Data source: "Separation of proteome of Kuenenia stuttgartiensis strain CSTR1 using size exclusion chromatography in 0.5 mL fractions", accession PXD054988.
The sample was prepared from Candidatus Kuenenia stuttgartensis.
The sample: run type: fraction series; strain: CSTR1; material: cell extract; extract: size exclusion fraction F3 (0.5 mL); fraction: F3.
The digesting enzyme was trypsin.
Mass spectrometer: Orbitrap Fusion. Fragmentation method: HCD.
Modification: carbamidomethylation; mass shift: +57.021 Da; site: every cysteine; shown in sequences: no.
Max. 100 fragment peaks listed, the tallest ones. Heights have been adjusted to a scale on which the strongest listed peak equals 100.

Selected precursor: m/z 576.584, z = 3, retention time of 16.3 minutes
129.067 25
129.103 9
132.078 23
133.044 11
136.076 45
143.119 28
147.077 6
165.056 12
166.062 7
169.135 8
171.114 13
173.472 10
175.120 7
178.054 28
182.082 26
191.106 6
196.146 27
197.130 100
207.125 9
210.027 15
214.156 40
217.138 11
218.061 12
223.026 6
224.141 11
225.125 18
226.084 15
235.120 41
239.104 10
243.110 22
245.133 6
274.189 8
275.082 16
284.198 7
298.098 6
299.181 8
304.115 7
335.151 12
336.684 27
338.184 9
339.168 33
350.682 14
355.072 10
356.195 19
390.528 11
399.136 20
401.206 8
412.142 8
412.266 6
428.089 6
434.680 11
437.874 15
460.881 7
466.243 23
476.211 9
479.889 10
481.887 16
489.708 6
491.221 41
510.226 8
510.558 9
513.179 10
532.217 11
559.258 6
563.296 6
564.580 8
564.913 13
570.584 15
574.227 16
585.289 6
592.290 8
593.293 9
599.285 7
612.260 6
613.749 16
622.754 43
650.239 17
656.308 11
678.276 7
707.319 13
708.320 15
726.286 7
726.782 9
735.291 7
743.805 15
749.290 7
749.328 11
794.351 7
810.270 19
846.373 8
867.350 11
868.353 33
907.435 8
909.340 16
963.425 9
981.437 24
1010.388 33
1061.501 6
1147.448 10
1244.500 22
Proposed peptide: QINQPHTVCHNCGY
Match probability: 99%
PTMs: only the fixed ones
Formula: C71H106N24O23S2
Calculated monoisotopic mass: 1726.7304 Da
Cleavages seen: 12 of 13
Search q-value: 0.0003
Precursor neutral mass: 1726.730 Da
Order not fixed by the main ion series: Q1-I2
Ion assignments:
  133.044 Imm-C(cam)
  136.076 Imm-Y
  182.082 y1+
  214.156 a2+
  224.141 b2-H2O+
  225.125 b2-NH3+
  239.104 y2+
  338.184 b3-H2O+
  339.168 b3-NH3+
  350.682 b6-H2O++
  356.195 b3+
  399.136 y3+
  401.206 b7-H2O++
  412.142 int(CHN)
  466.243 b4-H2O+
  513.179 y4+
  563.296 b5-H2O+
  570.584 precursor-H2O+++
  574.227 y9++
  599.285 b10-H2O++
  613.749 y10-H2O++
  622.754 y10++
  650.239 y5+
  656.308 b11-H2O++
  678.276 y11-NH3++
  735.291 y12-NH3++
  743.805 y12++
  810.270 y6+
  909.340 y7+
  1010.388 y8+
  1147.448 y9+
  1244.500 y10+